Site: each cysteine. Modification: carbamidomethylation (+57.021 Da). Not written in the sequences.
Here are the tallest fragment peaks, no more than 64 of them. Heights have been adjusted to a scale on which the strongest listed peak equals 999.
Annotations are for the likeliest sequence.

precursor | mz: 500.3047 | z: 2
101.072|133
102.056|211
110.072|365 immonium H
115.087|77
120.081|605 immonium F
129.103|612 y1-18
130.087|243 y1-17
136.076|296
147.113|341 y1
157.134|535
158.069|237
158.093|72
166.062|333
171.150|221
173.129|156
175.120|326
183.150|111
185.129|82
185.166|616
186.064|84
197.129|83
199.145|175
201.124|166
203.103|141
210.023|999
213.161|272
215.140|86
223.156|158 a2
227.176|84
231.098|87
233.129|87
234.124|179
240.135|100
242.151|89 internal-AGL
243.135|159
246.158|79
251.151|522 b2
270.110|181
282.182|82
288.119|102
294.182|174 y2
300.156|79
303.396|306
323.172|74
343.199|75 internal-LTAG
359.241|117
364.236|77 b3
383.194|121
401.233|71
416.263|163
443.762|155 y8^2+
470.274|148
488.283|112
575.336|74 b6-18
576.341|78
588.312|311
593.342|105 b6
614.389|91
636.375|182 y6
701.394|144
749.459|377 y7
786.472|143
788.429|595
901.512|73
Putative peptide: IHLTAGLFK - secure
Mods: none
Molecular formula: C48H78N12O11
Precursor mass error: +3.5 ppm
Explained intensity: 31%
Bond coverage: 6 of 8
Protein's organism: Drosophila melanogaster
Measured neutral mass: 998.595 Da
Order not fixed by the main ion series: T4-G6

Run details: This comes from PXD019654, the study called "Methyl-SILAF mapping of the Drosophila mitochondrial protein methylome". Sample organism: Drosophila melanogaster. The study maps mitochondrial protein methylation in Drosophila larvae using stable isotope labelling of amino acids in flies (methyl-SILAF) on holidic food. These runs appear to test whether folate species contribute methyl groups to proteins: larvae were fed heavy-labelled serine and total lysates were compared with a background run. Digest: trypsin. MS2 fragmentation method: HCD.